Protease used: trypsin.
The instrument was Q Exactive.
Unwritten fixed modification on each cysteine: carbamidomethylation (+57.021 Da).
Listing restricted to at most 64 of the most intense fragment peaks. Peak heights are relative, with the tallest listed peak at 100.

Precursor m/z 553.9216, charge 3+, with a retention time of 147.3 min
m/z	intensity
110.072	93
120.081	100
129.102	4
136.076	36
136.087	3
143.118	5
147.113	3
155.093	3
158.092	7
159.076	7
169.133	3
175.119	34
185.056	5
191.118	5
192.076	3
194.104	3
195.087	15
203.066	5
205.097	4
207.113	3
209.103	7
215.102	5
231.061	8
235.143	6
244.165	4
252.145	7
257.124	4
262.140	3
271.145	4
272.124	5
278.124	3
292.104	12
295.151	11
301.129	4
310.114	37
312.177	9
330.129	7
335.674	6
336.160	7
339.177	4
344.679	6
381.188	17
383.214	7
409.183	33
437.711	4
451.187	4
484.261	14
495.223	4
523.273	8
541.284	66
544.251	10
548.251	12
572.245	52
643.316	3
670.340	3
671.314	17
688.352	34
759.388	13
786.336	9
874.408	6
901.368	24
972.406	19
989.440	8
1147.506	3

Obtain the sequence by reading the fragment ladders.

The precursor appears at m/z 553.9216 with charge 3+; its neutral mass is 1658.743 Da.

y series, C-terminal end first, starting from the mass of water plus a proton (19.018):
y1 175.119: +156.101 = R
y2 312.177: +137.058 = H
y3 383.214: +71.037 = A
y4 484.261: +101.047 = T
y5 541.284: +57.023 = G
y6 688.352: +147.068 = F
y7 759.388: +71.036 = A
y8 874.408: +115.020 = D
y9 989.440: +115.032 = a gap consistent with D
Remainder from the last y ion to MH+: 670.31 = a gap of unknown composition

b-ion series, N-terminus onward, starting at 1.007 (a proton):
b2 195.087: +194.080 = a gap that fits G + H (order open)
b3 310.114: +115.027 = D
b4 409.183: +99.069 = V
b5 572.245: +163.062 = Y
b6 671.314: +99.069 = V
b7 786.336: +115.022 = a gap consistent with D
b8 901.368: +115.032 = D
b9 972.406: +71.038 = A

Reading, N- to C-terminus: [194.080 Da]DVYV[115.022 Da]DAFGTAHR (unresolved stretches are given as masses).

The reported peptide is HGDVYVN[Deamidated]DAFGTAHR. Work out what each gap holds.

- HG: calculated 194.080, observed 194.080
- N[Deamidated]: calculated 115.027, observed 115.022
The peptide's calculated mass is 1658.744 Da.

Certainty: firm
Fragment assignments: H immonium at 110.072 | F immonium at 120.081 | Y immonium at 136.076 | y1-NH3 at 158.092 | internal GT at 159.076 | y1 at 175.119 | b2 at 195.087 | internal N[Deamidated]D-CO at 203.066 | b4^2 at 205.097 | internal AH at 209.103 | internal DV at 215.102 | internal N[Deamidated]D at 231.061 | y5-H2O^2 at 262.140 | y5^2 at 271.145 | internal GDV at 272.124 | b3-H2O at 292.104 | y2-NH3 at 295.151 | b3 at 310.114 | y2 at 312.177 | internal VN[Deamidated]D at 330.129 | y6-H2O^2 at 335.674 | b6^2 at 336.160 | y6^2 at 344.679 | a4 at 381.188 | y3 at 383.214 | b4 at 409.183 | y8^2 at 437.711 | b8^2 at 451.187 | y4 at 484.261 | y9^2 at 495.223 | y5-H2O at 523.273 | y5 at 541.284 | a5 at 544.251 | b5 at 572.245 | a6 at 643.316 | y6-H2O at 670.340 | b6 at 671.314 | y6 at 688.352 | y7 at 759.388 | b7 at 786.336 | y8 at 874.408 | b8 at 901.368 | b9 at 972.406 | y9 at 989.440